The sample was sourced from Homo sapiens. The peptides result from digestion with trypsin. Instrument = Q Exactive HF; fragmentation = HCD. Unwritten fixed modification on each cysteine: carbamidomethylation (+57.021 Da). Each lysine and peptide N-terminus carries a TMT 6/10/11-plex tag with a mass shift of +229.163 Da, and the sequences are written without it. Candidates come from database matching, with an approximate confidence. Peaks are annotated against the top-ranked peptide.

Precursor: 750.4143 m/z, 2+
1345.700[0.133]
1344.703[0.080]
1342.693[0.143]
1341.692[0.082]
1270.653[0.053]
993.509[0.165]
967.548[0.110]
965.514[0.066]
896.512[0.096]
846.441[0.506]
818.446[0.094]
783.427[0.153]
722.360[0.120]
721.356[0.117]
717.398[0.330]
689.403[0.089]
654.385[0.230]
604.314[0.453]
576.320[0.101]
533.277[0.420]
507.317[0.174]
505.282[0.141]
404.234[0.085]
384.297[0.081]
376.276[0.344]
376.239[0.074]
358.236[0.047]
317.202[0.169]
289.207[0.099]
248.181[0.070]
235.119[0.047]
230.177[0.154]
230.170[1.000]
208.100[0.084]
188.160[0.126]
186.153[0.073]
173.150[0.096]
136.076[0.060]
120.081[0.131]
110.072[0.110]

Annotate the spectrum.
- 376.276: y1
- 507.317: y2
- 654.385: y3
- 783.427: y4
- 896.512: y5
- 967.548: y6
- 317.202: b1
- 404.234: b2
- 533.277: b3
- 604.314: b4
- 717.398: b5
- 846.441: b6
- 993.509: b7
- 289.207: a1
- 376.239: a2
- 505.282: a3
- 576.320: a4
- 689.403: a5
- 818.446: a6
- 965.514: a7
- 120.081: immonium F
- 230.170: cleaved tag

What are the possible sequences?
SSEALEFMK (0.99)

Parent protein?
BSD domain-containing protein 1 (BSDC1, Q9NW68), residues 25 to 33.

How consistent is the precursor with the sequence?
The calculated m/z is 750.4126, so the error is +2.2 ppm.

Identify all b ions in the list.
b1, b2, b3, b4, b5, b6 and b7.